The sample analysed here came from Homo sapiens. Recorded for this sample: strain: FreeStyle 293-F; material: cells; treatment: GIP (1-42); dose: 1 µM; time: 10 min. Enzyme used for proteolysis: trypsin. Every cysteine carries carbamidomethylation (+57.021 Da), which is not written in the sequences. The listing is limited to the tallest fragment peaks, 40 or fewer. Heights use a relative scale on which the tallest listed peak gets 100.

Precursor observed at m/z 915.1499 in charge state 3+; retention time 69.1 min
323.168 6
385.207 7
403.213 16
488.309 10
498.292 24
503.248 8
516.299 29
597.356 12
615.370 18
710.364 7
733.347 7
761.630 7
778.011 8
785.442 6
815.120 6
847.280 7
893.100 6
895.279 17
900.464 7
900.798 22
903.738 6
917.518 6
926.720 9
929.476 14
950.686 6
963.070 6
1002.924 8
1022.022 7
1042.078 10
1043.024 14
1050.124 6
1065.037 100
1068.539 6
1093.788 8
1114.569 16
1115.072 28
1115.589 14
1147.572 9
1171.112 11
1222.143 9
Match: STLTLVPLLGVHEVVFAPVTEEQAR and a calcium ion in place of two protons (+37.947 Da), position not fixed by the fragments (40%) or anything else (60%)
Fragment annotation: b4-H2O+ = 385.207, a5+ = 488.309, b5-H2O+ = 498.292, b5+ = 516.299, b6-H2O+ = 597.356, b6+ = 615.370, y6+ = 733.347, y19++ = 1065.037, y20++ = 1114.569, y20++ 13C = 1115.072, y10+ = 1147.572, y21++ = 1171.112